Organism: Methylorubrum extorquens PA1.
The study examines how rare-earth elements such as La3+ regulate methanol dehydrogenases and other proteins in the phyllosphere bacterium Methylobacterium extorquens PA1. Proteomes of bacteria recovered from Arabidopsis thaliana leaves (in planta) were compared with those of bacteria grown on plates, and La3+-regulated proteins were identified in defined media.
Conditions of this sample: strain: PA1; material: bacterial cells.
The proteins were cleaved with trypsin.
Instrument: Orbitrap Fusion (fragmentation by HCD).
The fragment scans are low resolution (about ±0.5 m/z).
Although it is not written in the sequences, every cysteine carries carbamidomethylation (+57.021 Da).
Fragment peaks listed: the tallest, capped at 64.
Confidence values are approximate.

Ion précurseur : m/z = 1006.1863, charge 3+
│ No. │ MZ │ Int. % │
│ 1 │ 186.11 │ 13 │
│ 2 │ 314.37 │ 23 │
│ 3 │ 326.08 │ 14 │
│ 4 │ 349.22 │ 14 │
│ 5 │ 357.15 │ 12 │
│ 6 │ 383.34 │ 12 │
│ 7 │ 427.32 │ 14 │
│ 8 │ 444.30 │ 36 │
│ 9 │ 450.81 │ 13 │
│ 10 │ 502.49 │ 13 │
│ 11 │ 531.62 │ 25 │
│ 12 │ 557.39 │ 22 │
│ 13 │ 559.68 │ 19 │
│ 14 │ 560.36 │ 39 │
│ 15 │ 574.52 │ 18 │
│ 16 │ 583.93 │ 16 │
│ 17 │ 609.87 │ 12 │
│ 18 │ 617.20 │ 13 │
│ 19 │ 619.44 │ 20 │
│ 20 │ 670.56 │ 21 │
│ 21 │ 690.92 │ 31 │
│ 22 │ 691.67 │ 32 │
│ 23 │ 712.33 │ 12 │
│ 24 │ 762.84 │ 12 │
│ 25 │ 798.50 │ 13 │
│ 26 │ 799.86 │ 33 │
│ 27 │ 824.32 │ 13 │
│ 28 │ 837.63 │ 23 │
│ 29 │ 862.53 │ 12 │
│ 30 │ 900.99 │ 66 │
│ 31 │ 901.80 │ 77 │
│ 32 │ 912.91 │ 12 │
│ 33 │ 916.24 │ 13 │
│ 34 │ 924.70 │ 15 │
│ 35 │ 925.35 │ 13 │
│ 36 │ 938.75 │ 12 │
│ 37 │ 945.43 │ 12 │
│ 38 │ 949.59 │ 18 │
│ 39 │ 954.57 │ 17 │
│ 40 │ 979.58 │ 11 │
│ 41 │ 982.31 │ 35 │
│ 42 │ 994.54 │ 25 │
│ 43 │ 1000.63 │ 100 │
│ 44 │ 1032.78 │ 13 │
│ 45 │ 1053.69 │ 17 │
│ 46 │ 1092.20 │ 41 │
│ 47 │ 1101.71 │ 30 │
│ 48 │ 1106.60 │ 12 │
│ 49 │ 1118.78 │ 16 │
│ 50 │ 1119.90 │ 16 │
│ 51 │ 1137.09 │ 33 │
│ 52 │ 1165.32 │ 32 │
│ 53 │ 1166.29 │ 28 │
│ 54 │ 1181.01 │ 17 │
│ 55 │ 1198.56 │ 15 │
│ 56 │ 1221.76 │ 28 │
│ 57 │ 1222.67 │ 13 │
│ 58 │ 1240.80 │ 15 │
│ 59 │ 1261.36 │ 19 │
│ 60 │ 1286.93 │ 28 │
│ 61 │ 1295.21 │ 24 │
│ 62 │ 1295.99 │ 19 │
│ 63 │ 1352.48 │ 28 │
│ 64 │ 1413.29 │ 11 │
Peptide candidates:
#1 NAGAIFLGAHTPEAIGDYVGGPNHVLPTAR isolated at M+1, 80%
#2 NAGAIFLGAHTPEAIGDYVGGPN[Deamidated]HVLPTAR, 5%
Protein: Histidinol dehydrogenase (hisD, A0AAX3WNW1)
Residues: 346-375
Precursor neutral mass: 3015.537 Da (M+1 peak)
Peaks accounted for for the first candidate: 444.30 -> y4 | 557.39 -> y5 | 531.62 -> y10^2 | 1118.78 -> y11 | 690.92 -> y13^2 | 982.31 -> y19^2 | 1032.78 -> y20^2 | 1165.32 -> y23^2 | 1295.21 -> y25^2 | 901.80 -> y26^3 | 186.11 -> b2 | 314.37 -> b4 | 427.32 -> b5 | 574.52 -> b6 | 1053.69 -> b11 | 949.59 -> b19^2 | 1181.01 -> b24^2 | 1286.93 -> b26^2 | 1092.20 -> y21-H2O^2 | 798.50 -> b9-NH3 | 925.35 -> y27^3 or y18-NH3^2